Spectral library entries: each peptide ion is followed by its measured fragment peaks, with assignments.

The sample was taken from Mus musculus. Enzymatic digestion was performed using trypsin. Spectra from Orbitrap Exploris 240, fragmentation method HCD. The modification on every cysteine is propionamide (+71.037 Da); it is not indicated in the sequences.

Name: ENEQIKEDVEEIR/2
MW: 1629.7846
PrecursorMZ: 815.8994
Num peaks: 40
175.1192 22 y1
193.8543 6
225.6787 28
225.7091 8
226.0812 9 b2-18
242.9705 5
244.0931 16 b2
258.1083 6 int. EQ
288.2040 29 y2
355.0710 11
355.1251 13 b3-18
372.1545 12 int. NEQ
373.1359 15 b3
390.1592 8
417.2420 8 y3
448.1530 6
483.1820 15 b4-18
501.1954 26 b4
546.2842 8 y4
609.2558 6
614.2770 6 b5
620.8287 9 y10-18^2
621.3228 14 y10-17^2
645.3563 20 y5
685.3491 14 y11-18^2
694.3520 24 y11^2
751.3828 10 y12^2
751.8789 12 y12^2 isotope
760.3832 27 y6
798.3838 9
806.8978 100 p-18^2
842.5084 23
871.4106 10 b7
889.4278 48 y7
1017.5209 90 y8
1130.6095 43 y9
1131.5959 17
1258.6741 10 y10
1343.5968 11 b11
1387.7264 7 y11
Confidence: 0.99

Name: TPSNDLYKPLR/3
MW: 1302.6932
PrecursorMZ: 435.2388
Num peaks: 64
136.0758 30 immonium Y
141.9099 2
147.1133 5
153.1024 5
157.0976 8 int. PS-28
171.1136 17 a2
175.1198 22 y1
181.0976 2 b2-18
185.0925 7 int. PS
185.1653 4
193.1321 10 y3^2
199.1083 8 b2
202.0830 8 int. SN
210.9513 6
216.1167 3
225.6982 14
230.0798 3 int. ND
230.1143 9
232.1411 6
233.1453 7
234.1460 7
244.1667 3
249.1637 4
257.1804 6 y4^2
269.8906 3
281.1233 4 int. PSN-18
288.2048 3 y2
292.1656 5 int. YK
299.1377 4 int. PSN
300.0800 3
317.1095 25 int. SND
324.7011 2
338.7121 4 y5^2
368.2295 6 y3-17
385.2567 86 y3
395.2532 11 y6^2
399.1871 3
401.4903 5
401.5564 88 y10^3
401.6613 3
414.1619 22 int. PSND
425.2456 11
429.2349 5 p-18^3
452.7657 11 y7^2
499.2448 6
501.2753 4 y8-17^2
509.7860 16 y8^2
513.3531 31 y4
515.2048 4 b5
527.2469 10 int. PSNDL
544.7922 5 y9-17^2
553.3044 100 y9^2
558.2937 5
592.8226 4 y10-18^2
601.8309 48 y10^2
621.8295 4
676.4142 42 y5
789.4987 13 y6
796.3898 3
815.4387 3
854.5014 3
904.5309 12 y7
1018.5598 6 y8
1105.6034 10 y9
Confidence: 0.99